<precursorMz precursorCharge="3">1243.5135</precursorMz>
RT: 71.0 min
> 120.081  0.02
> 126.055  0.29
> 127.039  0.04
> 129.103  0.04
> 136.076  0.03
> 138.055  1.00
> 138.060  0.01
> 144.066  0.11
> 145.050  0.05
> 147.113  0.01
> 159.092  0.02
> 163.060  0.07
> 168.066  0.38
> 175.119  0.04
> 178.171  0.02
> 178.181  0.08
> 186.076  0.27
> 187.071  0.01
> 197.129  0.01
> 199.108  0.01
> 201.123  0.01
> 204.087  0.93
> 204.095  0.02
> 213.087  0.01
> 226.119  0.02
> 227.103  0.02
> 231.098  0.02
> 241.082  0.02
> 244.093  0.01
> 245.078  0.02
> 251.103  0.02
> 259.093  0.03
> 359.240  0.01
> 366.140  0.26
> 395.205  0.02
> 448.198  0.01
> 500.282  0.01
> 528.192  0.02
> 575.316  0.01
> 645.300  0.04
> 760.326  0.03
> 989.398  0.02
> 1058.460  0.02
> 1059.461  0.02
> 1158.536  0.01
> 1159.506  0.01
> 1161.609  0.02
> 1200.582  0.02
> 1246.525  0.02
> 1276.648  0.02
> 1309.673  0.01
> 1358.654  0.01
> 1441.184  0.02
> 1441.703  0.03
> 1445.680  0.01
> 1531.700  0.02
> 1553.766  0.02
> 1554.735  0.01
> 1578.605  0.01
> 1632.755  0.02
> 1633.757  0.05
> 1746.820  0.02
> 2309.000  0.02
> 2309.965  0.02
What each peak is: none
Likeliest peptide: no reliable match
Measured neutral mass: 3727.519 Da

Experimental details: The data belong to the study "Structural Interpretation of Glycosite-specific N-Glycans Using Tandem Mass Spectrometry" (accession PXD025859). The study develops StrucGP, an algorithm for interpreting site-specific N-glycan structures on intact glycopeptides from tandem mass spectra. Intact glycopeptides from mouse brain, Drosophila cells and a mixture of four standard glycoproteins were analysed, using different combinations of desalting and enrichment columns and exoglycosidase digestions (sialidase, fucosidase, hexosaminidase, galactosidase) to validate the structure assignments. Experimental condition: organism: Mus musculus; material: brain; treatment: sialidase. Protease for the digest: trypsin. Fragmentation was carried out by HCD, with Orbitrap Fusion Lumos as the instrument.